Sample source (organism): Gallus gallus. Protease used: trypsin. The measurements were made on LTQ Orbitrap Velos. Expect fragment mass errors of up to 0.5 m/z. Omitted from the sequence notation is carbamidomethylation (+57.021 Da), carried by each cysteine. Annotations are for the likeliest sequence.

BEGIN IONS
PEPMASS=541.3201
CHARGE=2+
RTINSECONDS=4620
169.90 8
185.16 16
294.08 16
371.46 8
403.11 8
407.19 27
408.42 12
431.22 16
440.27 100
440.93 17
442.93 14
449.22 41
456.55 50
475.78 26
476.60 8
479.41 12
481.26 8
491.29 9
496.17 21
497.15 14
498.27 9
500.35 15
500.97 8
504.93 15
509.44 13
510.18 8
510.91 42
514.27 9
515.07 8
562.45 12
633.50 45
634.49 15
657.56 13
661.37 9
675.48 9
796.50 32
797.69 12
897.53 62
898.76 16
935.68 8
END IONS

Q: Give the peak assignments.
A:
  897.53 y7
  633.50 y5
  449.22 b4
  796.50 y6
  407.19 y3
  431.22 b4-H2O
  185.16 b2
  294.08 y2
  634.49 y5 iso1
  657.56 b6-H2O
  562.45 b5
  797.69 y6 iso1
  675.48 b6
  935.68 b8

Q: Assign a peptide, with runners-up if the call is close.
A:
1) LATYLILM[Oxidation]K, probability 99%

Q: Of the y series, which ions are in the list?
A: y2, y3, y5, y6 and y7.

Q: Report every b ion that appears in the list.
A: b2, b4, b5, b6 and b8.

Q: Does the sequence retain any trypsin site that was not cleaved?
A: Missed cleavages: none.

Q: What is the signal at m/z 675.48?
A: The ion b6 gives the peak at m/z 675.48; it corresponds to the first 6 residues (LATYLI), charge 1+.